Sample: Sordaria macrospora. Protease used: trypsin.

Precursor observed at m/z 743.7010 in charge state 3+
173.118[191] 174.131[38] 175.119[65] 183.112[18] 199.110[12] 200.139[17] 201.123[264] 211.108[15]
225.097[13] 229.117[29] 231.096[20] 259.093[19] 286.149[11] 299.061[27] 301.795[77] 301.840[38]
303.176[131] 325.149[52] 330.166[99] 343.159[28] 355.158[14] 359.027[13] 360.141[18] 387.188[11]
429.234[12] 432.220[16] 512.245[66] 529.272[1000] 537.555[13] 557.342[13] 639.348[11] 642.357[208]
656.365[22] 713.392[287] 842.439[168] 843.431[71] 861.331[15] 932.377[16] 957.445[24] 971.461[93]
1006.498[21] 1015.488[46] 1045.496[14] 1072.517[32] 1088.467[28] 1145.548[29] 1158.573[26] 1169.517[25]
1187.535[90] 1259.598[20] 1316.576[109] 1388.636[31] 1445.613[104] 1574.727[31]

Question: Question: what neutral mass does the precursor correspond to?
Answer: By the relation M = (m/z − 1.00728) × 3, M is 2228.081 Da.

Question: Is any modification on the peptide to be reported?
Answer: Nope.

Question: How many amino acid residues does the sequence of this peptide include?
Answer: It contains 19 residues.

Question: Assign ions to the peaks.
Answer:
175.119	y1
303.176	y2
432.220	y3
529.272	y4
642.357	y5
713.392	y6
842.439	y7
971.461	y8
1072.517	y9
1187.535	y10
1316.576	y11
1445.613	y12
201.123	b2
330.166	b3
429.234	b4
656.365	b6
286.149	y2-NH3
512.245	y4-NH3
183.112	b2-H2O
211.108	internal VE-H2O
229.117	internal VE
231.096	internal TE
259.093	internal EE
325.149	internal EVN-H2O
343.159	internal EVN
355.158	internal PEQ
360.141	internal TEE
387.188	internal KEE

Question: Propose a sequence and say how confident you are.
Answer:
1) TVEVNLKEEDTEEALPEQR (very high, 99%)

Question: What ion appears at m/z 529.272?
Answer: m/z 529.272 is identified as y4, representing the last 4 residues (PEQR), charge 1+.